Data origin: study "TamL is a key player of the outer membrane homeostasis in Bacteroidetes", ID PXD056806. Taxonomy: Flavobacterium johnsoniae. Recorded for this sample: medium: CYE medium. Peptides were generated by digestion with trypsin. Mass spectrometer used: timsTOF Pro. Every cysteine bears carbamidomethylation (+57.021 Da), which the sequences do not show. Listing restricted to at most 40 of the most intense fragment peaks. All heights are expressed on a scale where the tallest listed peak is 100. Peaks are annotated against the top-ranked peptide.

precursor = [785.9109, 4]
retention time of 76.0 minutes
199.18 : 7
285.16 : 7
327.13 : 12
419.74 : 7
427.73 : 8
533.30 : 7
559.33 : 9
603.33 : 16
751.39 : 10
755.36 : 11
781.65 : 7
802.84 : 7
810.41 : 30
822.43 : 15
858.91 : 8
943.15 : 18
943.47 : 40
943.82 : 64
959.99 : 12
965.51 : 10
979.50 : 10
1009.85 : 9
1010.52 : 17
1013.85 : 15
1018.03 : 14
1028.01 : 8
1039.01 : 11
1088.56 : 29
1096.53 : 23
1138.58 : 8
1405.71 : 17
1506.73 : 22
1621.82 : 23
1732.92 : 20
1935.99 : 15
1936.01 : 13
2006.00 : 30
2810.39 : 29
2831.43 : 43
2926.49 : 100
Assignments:
2926.49 y27
943.47 y26^3 13C
810.41 y14^2
2006.00 y18
1088.56 y20^2
2810.39 y26-NH3
1506.73 y13
1732.92 y15
943.15 y26^3
1405.71 y26-NH3^2
959.99 y17^2
1039.01 y19^2
979.50 y8
965.51 b9
559.33 y4
1009.85 y28^3
781.65 parent-NH3^4
Peptide call: LTVPGNHFVVASGELINGQEVFSADHFKK
P(correct): 0.90
Modified residues: none; Formula: C143H218N38O42; Calculated monoisotopic mass: 3139.6091 Da; Share of listed intensity explained: 53%; Bonds covered: 12 of 28; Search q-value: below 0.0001; Source protein: Peptidase M1 membrane alanine aminopeptidase domain-containing protein (SAMN05444388_104142, A0A1M5MDU4); Protein positions: 255-283; Species: Flavobacterium johnsoniae; Neutral mass: 3139.614 Da